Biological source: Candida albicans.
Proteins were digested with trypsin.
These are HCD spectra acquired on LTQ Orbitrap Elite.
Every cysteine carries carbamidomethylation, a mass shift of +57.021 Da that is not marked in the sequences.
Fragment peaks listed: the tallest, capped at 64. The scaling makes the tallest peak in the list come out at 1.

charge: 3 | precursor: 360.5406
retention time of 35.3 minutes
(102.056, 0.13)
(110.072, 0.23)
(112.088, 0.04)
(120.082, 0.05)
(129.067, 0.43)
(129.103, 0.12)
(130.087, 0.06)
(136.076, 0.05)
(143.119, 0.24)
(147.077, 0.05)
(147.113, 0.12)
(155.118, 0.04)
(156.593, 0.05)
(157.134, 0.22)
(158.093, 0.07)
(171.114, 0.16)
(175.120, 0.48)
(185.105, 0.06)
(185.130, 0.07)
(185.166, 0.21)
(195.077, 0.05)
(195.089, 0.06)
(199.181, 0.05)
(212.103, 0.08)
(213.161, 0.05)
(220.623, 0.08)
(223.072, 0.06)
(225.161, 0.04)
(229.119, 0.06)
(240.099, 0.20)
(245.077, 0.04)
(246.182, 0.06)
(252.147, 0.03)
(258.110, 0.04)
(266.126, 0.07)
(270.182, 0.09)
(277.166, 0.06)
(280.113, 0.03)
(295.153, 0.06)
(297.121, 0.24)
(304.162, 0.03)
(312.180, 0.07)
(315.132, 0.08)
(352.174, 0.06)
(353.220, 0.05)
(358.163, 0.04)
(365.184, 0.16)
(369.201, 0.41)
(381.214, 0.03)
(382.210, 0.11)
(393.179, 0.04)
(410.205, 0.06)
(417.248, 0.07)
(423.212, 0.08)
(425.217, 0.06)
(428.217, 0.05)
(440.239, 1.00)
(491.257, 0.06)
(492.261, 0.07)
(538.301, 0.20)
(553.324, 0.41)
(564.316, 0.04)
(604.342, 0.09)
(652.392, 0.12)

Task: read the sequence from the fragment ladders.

The precursor sits at m/z 360.5406 with charge 3+, so the neutral mass is 1078.600 Da.

y-ion ladder, read starting at the C-terminus, from H2O plus a proton (19.018):
y1 175.120: +156.102 = R
y2 312.180: +137.060 = H
y3 369.201: +57.021 = G
y4 440.239: +71.038 = A
y5 553.324: +113.085 = L/I
y6 652.392: +99.068 = V
Remaining mass between the last y ion and MH+: 427.22 = a stretch of undetermined residues

b series (read from the N-terminus; start 1.007, a proton):
b2 258.110: +257.103 = a gap that may be A + W, or C(+57.02) + P, or E + Q (this step gives no order)
b3 315.132: +57.022 = G
b4 428.217: +113.085 = L/I

Result: <257.103>GLVLAGHR, incomplete where a mass is shown. I and L are not distinguished.

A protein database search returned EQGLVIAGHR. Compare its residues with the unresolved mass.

257.103: EQ, 257.101 by calculation
Total: 1078.588 Da calculated, 1078.600 Da from the precursor.

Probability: 0.90
Fragment matches:
a1	102.056
H immonium	110.072
R-NH3 immonium	112.088
int(AG)	129.067
int(GL-CO)	143.119
y2++	156.593
int(IA-CO)	157.134
y1-NH3	158.093
int(GL)	171.114
y1	175.120
y3++	185.105
int(IA)	185.130
int(LV-CO)	185.166
int(GH)	195.089
int(LV)	213.161
y4++	220.623
b2-H2O	240.099
b2	258.110
int(AGH)	266.126
int(GLV)	270.182
y5++	277.166
y2-NH3	295.153
b3-H2O	297.121
y2	312.180
b3	315.132
y3-NH3	352.174
y3	369.201
b4-H2O	410.205
y4-NH3	423.212
b4	428.217
y4	440.239
y5	553.324
y6	652.392